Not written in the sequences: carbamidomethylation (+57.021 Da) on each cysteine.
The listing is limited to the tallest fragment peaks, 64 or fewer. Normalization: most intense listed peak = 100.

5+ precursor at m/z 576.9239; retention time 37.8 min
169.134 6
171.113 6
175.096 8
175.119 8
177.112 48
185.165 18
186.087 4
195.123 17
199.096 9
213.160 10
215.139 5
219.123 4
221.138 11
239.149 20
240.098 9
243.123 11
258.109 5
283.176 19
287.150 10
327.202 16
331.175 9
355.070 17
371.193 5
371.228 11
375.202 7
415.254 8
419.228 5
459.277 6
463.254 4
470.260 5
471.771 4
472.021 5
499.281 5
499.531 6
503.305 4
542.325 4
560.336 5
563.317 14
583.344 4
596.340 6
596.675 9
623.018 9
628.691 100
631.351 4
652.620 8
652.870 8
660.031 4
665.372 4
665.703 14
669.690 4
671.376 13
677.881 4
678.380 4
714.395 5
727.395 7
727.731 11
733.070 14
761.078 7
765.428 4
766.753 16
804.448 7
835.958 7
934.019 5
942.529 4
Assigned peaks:
y1 175.119
y14 3+ 563.317
y15 3+ 596.340
y16 2+ 942.529
y16 3+ 628.691
y17 3+ 671.376
y19 3+ 733.070
y20 3+ 766.753
y21 3+ 804.448
b2 213.160
b4 470.260
b5 583.344
y14-NH3 2+ 835.958
y16-NH3 2+ 934.019
a2 185.165
internal LEQ 371.193
y15 3+ isotope 596.675
Proposed peptide: VLEQLTGQQPVFSKARYTVRSFGIR
Assignment confidence: very likely, 90%
Other candidates: none
Chemical formula: C130H210N38O36
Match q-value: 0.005
Taxon: Drosophila melanogaster
Residues whose order the peaks leave open: V1-L2, E3-Q4, G7-Q8, F12-I24

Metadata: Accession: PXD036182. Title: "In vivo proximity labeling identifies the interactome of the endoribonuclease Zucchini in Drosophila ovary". The biological source of the sample is Drosophila melanogaster. Protein cleavage by trypsin. Instrument: Orbitrap Eclipse (fragmentation by HCD).